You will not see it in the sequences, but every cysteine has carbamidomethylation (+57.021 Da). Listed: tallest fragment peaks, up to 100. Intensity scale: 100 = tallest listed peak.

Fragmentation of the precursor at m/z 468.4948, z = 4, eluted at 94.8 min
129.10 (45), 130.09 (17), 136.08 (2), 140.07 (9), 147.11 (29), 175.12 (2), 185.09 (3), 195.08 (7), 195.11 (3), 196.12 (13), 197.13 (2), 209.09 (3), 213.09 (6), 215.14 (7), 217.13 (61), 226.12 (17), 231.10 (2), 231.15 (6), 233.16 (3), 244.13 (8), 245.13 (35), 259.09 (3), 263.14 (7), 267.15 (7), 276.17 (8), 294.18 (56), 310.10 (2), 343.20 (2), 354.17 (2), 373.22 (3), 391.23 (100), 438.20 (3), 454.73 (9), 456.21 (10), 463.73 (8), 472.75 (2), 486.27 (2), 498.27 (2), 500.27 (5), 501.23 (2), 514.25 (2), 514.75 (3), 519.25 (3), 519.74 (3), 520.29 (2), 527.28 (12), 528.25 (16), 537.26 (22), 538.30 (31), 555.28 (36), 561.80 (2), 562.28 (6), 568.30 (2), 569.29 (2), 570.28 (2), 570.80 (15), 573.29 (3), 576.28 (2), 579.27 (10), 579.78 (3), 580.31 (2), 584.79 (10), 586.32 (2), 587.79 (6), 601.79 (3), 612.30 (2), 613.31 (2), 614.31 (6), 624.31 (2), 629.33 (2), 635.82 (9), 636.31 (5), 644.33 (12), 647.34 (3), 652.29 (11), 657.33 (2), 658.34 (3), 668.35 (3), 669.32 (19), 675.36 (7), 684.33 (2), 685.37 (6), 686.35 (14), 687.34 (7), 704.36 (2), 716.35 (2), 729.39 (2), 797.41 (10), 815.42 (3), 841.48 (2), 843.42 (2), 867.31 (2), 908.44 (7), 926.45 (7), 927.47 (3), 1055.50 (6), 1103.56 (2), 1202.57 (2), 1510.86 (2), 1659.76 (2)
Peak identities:
ion	m/z
y1+	147.11
y2+	294.18
y3+	391.23
y3++	196.12
y4+	538.30
y5+	685.37
b2+	231.10
b5+	573.29
b6+	687.34
b7+	815.42
b9++	537.26
y1-H2O+	129.10
y1-NH3+	130.09
y2-H2O+	276.17
y3-H2O+	373.22
y4-H2O+	520.29
y5-NH3+	668.35
b2-H2O+	213.09
b4-H2O+	456.21
b5-H2O+	555.28
b6-H2O+	669.32
b7-H2O+	797.41
b8-H2O+	926.45
b8-H2O++	463.73
b9-H2O+	1055.50
b9-H2O++	528.25
b10-H2O++	584.79
b11-H2O++	658.34
FP-CO internal	217.13
DK internal	244.13
FP internal	245.13
EE internal	259.09
DKV internal	343.20
KEEL internal	500.27
NKEE internal	501.23
Candidates:
#1 ETDKVNKEELFFPFK (near certain)
PTMs: none
Precursor error: -0.6 ppm
Matched intensity: 67%
Backbone bonds with an ion: 10 of 14
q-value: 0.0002
Protein's organism: Mytilus edulis
Neutral mass: 1869.950 Da
Stretches of unproven order: E1-T2, D3-V5

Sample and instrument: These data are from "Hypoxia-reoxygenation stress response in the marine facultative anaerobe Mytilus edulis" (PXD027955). In terms of species, the sample is from Mytilus edulis. Recorded for this sample: material: digestive gland mitochondria; extract: phosphoprotein enrichment; treatment: hypoxia-reoxygenation (10 min anoxia, 15 min reoxygenation). Proteolytic enzyme: trypsin. The mass spectrometer was Q Exactive.